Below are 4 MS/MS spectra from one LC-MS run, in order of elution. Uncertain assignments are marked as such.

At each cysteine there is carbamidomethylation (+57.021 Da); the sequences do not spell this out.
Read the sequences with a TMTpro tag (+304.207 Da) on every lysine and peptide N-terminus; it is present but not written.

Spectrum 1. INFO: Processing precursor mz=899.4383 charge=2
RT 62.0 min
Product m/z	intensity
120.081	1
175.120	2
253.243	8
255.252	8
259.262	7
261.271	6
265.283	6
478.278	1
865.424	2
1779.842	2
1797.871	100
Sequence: SGPNSADSANDGFVR
Assignment confidence: toss-up
Next best: n/a
Assignments: precursor (1797.87); y1 (175.12); y8 (865.42); y4 (478.28); immonium F (120.08)

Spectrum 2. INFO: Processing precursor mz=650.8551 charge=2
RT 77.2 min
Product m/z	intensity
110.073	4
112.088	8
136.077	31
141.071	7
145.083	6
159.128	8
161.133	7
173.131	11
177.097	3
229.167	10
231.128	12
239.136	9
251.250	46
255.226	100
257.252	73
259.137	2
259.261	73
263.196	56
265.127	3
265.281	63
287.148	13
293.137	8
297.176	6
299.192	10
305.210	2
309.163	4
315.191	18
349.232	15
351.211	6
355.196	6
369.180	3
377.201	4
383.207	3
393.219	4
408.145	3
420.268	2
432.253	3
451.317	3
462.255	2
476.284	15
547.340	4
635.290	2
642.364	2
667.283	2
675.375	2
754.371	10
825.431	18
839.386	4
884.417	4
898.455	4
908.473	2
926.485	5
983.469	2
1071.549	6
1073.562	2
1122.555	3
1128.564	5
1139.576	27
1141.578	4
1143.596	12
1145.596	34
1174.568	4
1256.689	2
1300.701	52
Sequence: LEYDTVTR
Assignment confidence: long shot
Next best: n/a
Assignments: precursor (1300.70); immonium Y (136.08); b4 (825.43); y4 (476.28); y5-H2O 2+ (287.15); y6 (754.37); immonium R-NH3 (112.09); b5 (926.49); b2 (547.34); y6-NH3 2+ (369.18); y2-NH3 (259.14); b5-H2O (908.47)

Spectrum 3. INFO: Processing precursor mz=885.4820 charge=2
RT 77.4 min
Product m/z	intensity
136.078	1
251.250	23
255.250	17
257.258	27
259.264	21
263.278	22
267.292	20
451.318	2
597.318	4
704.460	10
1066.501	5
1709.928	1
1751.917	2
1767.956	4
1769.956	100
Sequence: YEPQEDPGVK
Assignment confidence: very likely
Next best: n/a
Modified residues: only the fixed ones
Chemical formula: C67[13C]14H126N14[15N]4O25
Peptide ends: one end was not made by the enzyme
Assignments: precursor (1769.96); y4 (704.46); b6 (1066.50); b2 (597.32); y1 (451.32); immonium Y (136.08)

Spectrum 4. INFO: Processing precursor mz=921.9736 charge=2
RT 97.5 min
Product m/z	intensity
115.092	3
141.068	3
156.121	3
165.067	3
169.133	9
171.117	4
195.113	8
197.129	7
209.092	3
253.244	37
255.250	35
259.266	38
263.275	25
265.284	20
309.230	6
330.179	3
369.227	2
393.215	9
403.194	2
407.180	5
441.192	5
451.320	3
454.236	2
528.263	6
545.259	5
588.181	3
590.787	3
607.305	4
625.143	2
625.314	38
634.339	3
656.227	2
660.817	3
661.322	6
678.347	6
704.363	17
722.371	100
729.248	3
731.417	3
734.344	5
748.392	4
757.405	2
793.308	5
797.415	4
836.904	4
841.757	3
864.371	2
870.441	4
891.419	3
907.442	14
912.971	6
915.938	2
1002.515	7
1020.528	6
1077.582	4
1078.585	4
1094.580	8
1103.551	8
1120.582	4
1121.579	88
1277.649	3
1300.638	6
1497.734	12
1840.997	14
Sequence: SGQGDASLTPPPTPVD
Assignment confidence: very likely
Next best: n/a
Modified residues: only the fixed ones
Chemical formula: C73[13C]7H128N18[15N]2O29
Peptide ends: one end was not made by the enzyme
Assignments: y7 (722.37); b9 (1121.58); y6 (625.31); y7-H2O (704.36); b7 (907.44); internal-PV-CO (169.13); internal-TPPP (393.22); b9-H2O (1103.55); internal-PP (195.11); y11 (1094.58); b8-H2O (1002.52); internal-PV (197.13); b8 (1020.53); y5 (528.26); precursor-H2O 2+ (912.97); y6-H2O (607.31); b4 (634.34)

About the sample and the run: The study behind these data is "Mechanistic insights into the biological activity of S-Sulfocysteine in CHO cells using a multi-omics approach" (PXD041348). Sample origin: Cricetulus griseus. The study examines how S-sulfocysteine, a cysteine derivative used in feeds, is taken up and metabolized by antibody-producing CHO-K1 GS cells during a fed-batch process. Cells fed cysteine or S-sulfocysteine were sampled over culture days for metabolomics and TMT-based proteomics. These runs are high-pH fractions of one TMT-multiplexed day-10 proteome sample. Peptides were produced with trypsin as the protease. Note that the instrument was timsTOF Pro.